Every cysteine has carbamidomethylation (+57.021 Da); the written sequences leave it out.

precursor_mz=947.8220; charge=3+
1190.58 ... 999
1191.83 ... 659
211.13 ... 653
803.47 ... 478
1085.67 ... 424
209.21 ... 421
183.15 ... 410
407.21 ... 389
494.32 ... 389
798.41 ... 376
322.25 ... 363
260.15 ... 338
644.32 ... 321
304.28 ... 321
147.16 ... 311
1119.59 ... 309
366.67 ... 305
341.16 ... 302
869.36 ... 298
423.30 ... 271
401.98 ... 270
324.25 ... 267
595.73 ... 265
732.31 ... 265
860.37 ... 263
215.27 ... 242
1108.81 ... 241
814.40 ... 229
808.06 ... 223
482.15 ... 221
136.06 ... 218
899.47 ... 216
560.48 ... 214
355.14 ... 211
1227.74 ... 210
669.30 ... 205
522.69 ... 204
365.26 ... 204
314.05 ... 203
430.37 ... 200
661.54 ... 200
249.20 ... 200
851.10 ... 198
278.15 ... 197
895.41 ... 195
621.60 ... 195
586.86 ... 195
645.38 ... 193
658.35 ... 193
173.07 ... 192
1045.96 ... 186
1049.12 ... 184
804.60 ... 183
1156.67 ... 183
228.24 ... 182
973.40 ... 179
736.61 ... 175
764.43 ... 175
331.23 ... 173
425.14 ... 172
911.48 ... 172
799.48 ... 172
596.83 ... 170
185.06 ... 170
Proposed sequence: HALPAGGGAAGSGDAPLLTAASVQNYAYLK
Estimated confidence: confident, 99%
Molecular formula: C126H197N35O40
Mass error: -0.5 ppm
Cleavages seen: 17 of 29
Protein's organism: Rattus norvegicus
Precursor neutral mass: 2840.444 Da
Assignments:
mz,ion
1190.58,b15
803.47,b10
1085.67,y9
209.21,b2
494.32,y4
322.25,b3
260.15,y2
644.32,b16++
147.16,y1
1119.59,b14 or y23++
366.67,b9++
423.30,y3
595.73,b15++
732.31,b9
860.37,b11
808.06,b19++
136.06,Y immonium
899.47,y7
560.48,b14++
1227.74,y11
586.86,b15-H2O++
804.60,b10 iso1
1156.67,y10
331.23,b8++

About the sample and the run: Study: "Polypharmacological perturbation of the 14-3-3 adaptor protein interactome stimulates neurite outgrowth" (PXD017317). Species: Rattus norvegicus. The sample: material: cortical neuron lysate; time: 7 days in vitro; extract: GST-14-3-3 epsilon pull-down. Digest: trypsin. Measured on Orbitrap Fusion. Fragment m/z values are accurate only to about 0.5.